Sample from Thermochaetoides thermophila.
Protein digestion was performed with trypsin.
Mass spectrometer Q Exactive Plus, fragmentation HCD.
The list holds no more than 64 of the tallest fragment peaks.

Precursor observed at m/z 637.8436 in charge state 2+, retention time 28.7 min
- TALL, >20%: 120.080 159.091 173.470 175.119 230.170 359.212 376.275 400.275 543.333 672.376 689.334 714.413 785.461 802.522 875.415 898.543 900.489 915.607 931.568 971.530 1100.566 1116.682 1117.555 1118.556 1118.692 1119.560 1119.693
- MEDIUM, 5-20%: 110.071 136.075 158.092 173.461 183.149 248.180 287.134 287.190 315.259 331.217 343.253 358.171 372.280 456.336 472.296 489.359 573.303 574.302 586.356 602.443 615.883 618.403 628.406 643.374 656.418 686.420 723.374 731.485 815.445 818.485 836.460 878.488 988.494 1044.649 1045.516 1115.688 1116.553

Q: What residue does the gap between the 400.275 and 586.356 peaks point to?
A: The spacing comes out at 186.081. That corresponds to tryptophan (W), residue mass 186.079.

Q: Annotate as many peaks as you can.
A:
y1-NH3: 158.092
Imm-W: 159.091
y1: 175.119
whole tag: 230.170
y2-NH3: 287.134
b1: 287.190
y3-NH3: 358.171
a2: 372.280
b2: 400.275
b3: 586.356
b4: 643.374
a5: 686.420
y6: 689.334
b5: 714.413
y7: 875.415
b6: 900.489
b7: 971.530
y8: 988.494
b8: 1100.566

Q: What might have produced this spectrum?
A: (tmt)-GLWGAWAER
Estimated confidence: 99%

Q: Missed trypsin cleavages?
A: It has none.

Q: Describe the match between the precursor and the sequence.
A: Calc. m/z 637.8458, error -3.4 ppm.

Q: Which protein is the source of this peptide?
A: Putative cohesin complex protein (CTHT_0056640, G0SCB6, Chaetomium thermophilum), residues 608 to 616.

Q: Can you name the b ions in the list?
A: b1, b2, b3, b4, b5, b6, b7 and b8.